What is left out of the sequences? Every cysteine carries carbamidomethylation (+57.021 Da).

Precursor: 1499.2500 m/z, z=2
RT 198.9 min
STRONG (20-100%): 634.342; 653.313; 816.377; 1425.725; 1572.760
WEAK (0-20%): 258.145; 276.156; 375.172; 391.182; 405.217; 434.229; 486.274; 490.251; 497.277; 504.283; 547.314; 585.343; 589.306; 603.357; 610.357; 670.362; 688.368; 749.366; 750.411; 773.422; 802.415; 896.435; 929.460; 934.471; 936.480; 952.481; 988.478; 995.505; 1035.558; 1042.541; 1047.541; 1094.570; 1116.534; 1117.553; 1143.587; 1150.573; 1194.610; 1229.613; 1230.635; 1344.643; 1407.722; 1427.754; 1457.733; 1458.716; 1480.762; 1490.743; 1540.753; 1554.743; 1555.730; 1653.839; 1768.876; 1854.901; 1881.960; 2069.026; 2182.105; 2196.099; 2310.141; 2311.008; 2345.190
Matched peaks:
mz,ion
276.156,y2
391.182,y3
490.251,y4
653.313,y5
816.377,y6
929.460,y7
1042.541,y8
1143.587,y9
1425.725,y12
1540.753,y13
1653.839,y14
1768.876,y15
1881.960,y16
2196.099,y19
2310.141,y20
375.172,b3
589.306,b5
688.368,b6
802.415,b7
988.478,b9
1116.534,b10
1229.613,b11
1344.643,b12
1457.733,b13
1572.760,b14
1854.901,b17
2069.026,b19
2182.105,b20
2345.190,b21
258.145,y2-H2O
1407.722,y12-H2O
670.362,b6-H2O
1554.743,b14-H2O
1555.730,b14-NH3
1490.743,precursor-NH3++
610.357,int PGQTLI
Proposed peptide: KMDLTVNGEQLDLDPGQTLIYYVDEK
P(correct): 99%
Bonds covered: 18 of 25
Organism: Homo sapiens
Neutral mass: 2996.485 Da
Order not shown by the fragments: K1-D3, L4-T5, G8-E9, P15-Q17, E25-K26

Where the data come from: The analysed material came from Homo sapiens. The sample: strain: OVISE; material: cultured cells; genotype: ARID1A mutant with tet-inducible wild-type ARID1A; treatment: vehicle (DMSO); time: 96 h; medium: RPMI 1640 with 10% fetal calf serum. Protein cleavage by trypsin. Fragmented by HCD.